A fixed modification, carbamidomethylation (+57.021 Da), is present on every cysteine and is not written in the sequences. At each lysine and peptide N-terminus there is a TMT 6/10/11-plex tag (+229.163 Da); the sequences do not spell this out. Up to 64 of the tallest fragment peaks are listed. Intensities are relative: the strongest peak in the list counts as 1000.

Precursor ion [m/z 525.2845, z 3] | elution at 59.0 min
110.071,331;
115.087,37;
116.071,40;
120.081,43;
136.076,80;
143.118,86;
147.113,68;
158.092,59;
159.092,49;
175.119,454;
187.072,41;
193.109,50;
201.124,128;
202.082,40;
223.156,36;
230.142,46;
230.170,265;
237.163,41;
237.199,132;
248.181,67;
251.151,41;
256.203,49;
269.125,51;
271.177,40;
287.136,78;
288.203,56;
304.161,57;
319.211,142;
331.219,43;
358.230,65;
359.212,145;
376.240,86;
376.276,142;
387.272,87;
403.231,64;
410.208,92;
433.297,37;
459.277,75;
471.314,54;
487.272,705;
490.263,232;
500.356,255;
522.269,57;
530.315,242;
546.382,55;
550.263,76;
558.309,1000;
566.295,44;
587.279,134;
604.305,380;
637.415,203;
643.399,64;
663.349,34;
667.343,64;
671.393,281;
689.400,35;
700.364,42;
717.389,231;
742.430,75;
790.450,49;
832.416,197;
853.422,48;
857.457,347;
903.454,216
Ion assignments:
y1: 175.119
y2: 304.161
y3: 403.231
y4: 490.263
y5: 604.305
y6: 717.389
y7: 832.416
y8: 903.454
b1: 359.212
b2: 487.272
b3: 558.309
b4: 671.393
b5: 742.430
b6: 857.457
y1-NH3: 158.092
y2-NH3: 287.136
y5-NH3: 587.279
y6-NH3: 700.364
a1: 331.219
a2: 459.277
a3: 530.315
a4: 643.399
internal AD: 187.072
internal NS: 202.082
whole tag: 230.170
Peptide: EQALADLNSVER
Certainty: 0.99
Formula: C63[13C]4H113N18[15N]O24
Calculated mass: 1572.8310 Da
Intensity explained: 64%
Cleavages seen: 11 of 11
From protein: Transforming acidic coiled-coil-containing protein 1 (TACC1, O75410)
Taxon: Homo sapiens
Neutral mass: 1572.832 Da
Stretches of unproven order: none

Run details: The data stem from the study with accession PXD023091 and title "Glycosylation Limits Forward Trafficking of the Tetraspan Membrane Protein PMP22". Sample origin: Homo sapiens. Recorded for this sample: strain: HEK293; material: cell lysate; treatment: anti-myc co-immunoprecipitation (PMP22 bait); extract: anti-myc immunoprecipitate; method: TMT 6-plex, MudPIT LC-MS/MS. Digestion was done with trypsin. Fragmentation: HCD.